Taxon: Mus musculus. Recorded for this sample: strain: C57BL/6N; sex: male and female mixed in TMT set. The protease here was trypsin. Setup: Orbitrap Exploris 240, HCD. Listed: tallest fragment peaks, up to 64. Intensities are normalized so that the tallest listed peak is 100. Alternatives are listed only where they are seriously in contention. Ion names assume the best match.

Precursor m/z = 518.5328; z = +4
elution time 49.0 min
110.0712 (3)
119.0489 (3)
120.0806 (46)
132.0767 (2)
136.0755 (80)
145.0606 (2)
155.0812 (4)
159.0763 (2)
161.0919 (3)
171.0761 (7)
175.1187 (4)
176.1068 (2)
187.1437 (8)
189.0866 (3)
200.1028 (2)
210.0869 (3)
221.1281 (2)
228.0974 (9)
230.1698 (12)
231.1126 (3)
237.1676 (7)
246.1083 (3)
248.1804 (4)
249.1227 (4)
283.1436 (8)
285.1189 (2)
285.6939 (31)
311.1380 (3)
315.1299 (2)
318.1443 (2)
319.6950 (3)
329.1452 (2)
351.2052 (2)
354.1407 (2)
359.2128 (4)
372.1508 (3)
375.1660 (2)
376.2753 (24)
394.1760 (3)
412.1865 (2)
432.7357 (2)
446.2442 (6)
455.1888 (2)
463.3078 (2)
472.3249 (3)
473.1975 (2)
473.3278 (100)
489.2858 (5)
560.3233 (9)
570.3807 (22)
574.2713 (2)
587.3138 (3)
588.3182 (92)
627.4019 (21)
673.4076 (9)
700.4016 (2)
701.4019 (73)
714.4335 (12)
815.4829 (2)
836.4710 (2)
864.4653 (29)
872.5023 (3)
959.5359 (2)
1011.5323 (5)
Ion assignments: 376.28 (y1), 473.33 (y2), 237.17 (y2^2), 570.38 (y3), 285.69 (y3^2), 627.40 (y4), 714.43 (y5), 815.48 (y6), 872.50 (y7), 959.54 (y8), 359.21 (b1), 446.24 (b2), 588.32 (b4), 701.40 (b5), 864.47 (b6), 1011.53 (b7), 489.29 (a3), 560.32 (a4), 673.41 (a5), 836.47 (a6), 145.06 (SG internal), 155.08 (GP internal), 159.08 (SA internal), 161.09 (TS-28 internal), 171.08 (TS-18 internal), 189.09 (TS internal), 221.13 (FT-28 internal), 228.10 (TSG-18 internal), 231.11 (FT-18 internal), 246.11 (TSG internal), 249.12 (FT internal), 283.14 (YF-28 internal), 311.14 (YF internal), 394.18 (YFT-18 internal), 412.19 (YFT internal), 120.08 (imm(F)), 136.08 (imm(Y)), 230.17 (tag ion)
Proposed peptides:
#1 (+229.16)-ESAAIYFTSGTSGPPK(+229.16) (0.99)
PTMs: a TMT 6/10/11-plex tag on the N-terminus and a TMT 6/10/11-plex tag on K16 | Chemical formula: C88[13C]8H149N19[15N]2O29 | Error: -0.9 ppm | Intensity explained: 90% | From protein: Acyl-coenzyme A synthetase ACSM2, mitochondrial (Acsm2, Q8K0L3) | Residues the ladder does not order: none